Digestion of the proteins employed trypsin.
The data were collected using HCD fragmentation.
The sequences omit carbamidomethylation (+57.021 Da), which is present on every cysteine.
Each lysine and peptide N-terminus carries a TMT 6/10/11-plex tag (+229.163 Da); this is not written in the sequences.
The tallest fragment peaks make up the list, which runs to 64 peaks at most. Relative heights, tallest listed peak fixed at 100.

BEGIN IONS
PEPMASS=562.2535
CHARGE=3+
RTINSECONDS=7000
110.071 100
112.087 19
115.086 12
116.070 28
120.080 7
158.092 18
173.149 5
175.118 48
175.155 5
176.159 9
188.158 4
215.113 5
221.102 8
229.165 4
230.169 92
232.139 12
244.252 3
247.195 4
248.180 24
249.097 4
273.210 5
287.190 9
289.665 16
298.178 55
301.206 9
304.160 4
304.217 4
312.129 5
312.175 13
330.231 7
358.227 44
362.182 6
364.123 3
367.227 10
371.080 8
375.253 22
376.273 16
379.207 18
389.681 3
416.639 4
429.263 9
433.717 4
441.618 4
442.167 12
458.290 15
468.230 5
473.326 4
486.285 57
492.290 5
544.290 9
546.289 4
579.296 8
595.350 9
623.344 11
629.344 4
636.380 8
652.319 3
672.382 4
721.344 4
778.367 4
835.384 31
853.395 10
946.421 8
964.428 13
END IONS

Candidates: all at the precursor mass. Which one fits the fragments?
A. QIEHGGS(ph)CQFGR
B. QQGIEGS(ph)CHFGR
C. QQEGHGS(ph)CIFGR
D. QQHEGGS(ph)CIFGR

Option D. For the b and y ions, the match counts are 4 for A, 5 for B, 8 for C and 10 for D.

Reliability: 0.99
Peak annotations:
110.071	Imm-H
112.087	Imm-R-NH3
120.080	Imm-F
158.092	y_1-NH3
175.118	y_1
215.113	y_2-NH3
230.169	tag ion
232.139	y_2
312.175	b_3^2
330.231	a_1
358.227	b_1
362.182	y_3-NH3
379.207	y_3
389.681	y_7-H3PO4^2
433.717	b_6^2
458.290	a_2
468.230	b_7-H3PO4^2
486.285	b_2
492.290	y_4
595.350	a_3
623.344	b_3
652.319	y_5
721.344	y_6-H3PO4
778.367	y_7-H3PO4
835.384	y_8-H3PO4
964.428	y_9-H3PO4